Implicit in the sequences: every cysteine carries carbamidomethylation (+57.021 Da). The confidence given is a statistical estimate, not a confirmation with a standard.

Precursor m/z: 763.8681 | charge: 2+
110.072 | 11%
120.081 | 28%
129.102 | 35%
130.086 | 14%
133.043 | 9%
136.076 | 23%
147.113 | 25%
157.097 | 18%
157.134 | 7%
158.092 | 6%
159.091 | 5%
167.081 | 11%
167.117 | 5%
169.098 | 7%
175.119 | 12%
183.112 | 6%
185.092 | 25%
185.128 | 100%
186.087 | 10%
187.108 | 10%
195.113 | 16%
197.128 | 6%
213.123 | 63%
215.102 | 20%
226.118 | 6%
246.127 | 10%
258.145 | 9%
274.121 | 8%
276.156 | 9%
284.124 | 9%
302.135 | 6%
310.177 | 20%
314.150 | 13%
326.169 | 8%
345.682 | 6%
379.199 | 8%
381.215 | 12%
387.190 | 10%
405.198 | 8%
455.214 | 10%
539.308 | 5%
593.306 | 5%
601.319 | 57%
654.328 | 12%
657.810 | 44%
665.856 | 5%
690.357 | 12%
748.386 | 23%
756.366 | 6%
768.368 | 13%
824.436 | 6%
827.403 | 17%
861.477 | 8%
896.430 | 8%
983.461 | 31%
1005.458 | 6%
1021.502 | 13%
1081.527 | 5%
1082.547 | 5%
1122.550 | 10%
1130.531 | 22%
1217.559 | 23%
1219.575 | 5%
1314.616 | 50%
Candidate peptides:
- [Delta:H(2)C(2)]-VSPSFSQNCLAYK: 80%
- none of these: 20%
Neutral mass: 1525.722 Da
Assigned peaks: 120.081 = imm(F), 129.102 = y1-H2O, 130.086 = y1-NH3, 133.043 = imm(C(cam)), 136.076 = imm(Y), 147.113 = y1, 157.097 = internal SP-CO, 167.081 = internal SP-H2O, 185.092 = internal SP, 185.128 = a2, 195.113 = b2-H2O, 213.123 = b2, 246.127 = internal CL-CO, 274.121 = internal CL, 310.177 = b3, 379.199 = b4-H2O, 381.215 = y3, 654.328 = y5, 657.810 = y11^2, 768.368 = y6, 896.430 = y7, 983.461 = y8, 1130.531 = y9, 1217.559 = b11, 1314.616 = y11

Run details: Sampled organism(s): Homo sapiens. Sample conditions: strain: LN308 glioblastoma cell line; material: conditioned medium (secretome); medium: serum-free DMEM; extract: ethanol-precipitated proteins, tryptic digest. Enzyme: trypsin. How were the spectra acquired? On Q Exactive, using HCD.